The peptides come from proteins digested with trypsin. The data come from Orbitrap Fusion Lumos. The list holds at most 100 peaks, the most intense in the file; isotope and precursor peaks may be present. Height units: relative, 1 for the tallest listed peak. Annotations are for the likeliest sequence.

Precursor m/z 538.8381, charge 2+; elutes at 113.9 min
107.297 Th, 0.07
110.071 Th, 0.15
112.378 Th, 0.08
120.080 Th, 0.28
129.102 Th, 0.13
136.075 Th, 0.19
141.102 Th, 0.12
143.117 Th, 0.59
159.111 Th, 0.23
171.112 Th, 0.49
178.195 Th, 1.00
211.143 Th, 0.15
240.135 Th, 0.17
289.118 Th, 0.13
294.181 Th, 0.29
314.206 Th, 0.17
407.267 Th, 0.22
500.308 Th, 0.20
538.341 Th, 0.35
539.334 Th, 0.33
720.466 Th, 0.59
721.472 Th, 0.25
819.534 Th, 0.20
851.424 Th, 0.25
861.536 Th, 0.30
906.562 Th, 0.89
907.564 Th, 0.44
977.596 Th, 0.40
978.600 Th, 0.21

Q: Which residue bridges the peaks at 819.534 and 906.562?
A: Gap: 87.028 | Match: serine (S) | Residue mass: 87.032

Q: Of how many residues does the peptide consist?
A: Residues: 10.

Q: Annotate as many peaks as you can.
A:
  294.181 y2 +FK
  407.267 y3 +I
  720.466 y6 +SLL
  819.534 y7 +V
  906.562 y8 +S
  977.596 y9 +A
  171.112 b2 +VA
  129.102 y1-18
  240.135 b3-18
  143.117 a2
  314.206 int. SLL
  120.080 F immonium
  721.472 y6 iso1
  907.564 y8 iso1
  978.600 y9 iso1

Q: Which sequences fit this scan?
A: VASVSLLIFK - near certain

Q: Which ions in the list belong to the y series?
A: y2, y3, y6, y7, y8 and y9.

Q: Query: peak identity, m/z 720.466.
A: Ion: y6. m/z: 720.466. Corresponds to the last 6 residues (SLLIFK), charge 1+.

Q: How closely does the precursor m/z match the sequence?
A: The calculated value is m/z 538.8393, and the resulting error is -2.3 ppm.